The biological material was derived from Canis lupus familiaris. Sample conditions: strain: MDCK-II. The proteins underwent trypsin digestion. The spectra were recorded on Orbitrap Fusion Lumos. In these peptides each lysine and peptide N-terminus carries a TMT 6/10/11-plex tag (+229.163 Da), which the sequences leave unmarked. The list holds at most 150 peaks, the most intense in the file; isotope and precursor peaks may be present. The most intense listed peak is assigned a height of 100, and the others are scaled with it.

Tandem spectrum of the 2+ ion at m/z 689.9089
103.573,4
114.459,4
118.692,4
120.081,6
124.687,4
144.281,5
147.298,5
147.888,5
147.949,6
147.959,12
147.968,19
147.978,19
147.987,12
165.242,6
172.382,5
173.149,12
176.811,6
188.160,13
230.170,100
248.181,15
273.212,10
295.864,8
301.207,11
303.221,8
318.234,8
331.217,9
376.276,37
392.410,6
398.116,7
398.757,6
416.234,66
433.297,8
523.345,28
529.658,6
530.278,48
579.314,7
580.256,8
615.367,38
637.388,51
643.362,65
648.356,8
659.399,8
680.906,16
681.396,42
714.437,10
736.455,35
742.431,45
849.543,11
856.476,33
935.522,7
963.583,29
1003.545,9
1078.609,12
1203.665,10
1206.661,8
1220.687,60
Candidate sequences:
1. ADNLVNFK 99%
Modifications: only the fixed ones; Mass error: +0.8 ppm; Matched intensity: 67%; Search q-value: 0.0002
Peak assignments:
230.170  cleaved tag
416.234  b2
643.362  b4
637.388  y3
530.278  b3
742.431  b5
681.396  precursor-NH3^2+
615.367  a4
376.276  y1
736.455  y4
856.476  b6
963.583  y6
523.345  y2
680.906  precursor-H2O^2+
1078.609  y7
849.543  y5
301.207  b1
714.437  a5
273.212  a1
1003.545  b7
120.081  F immonium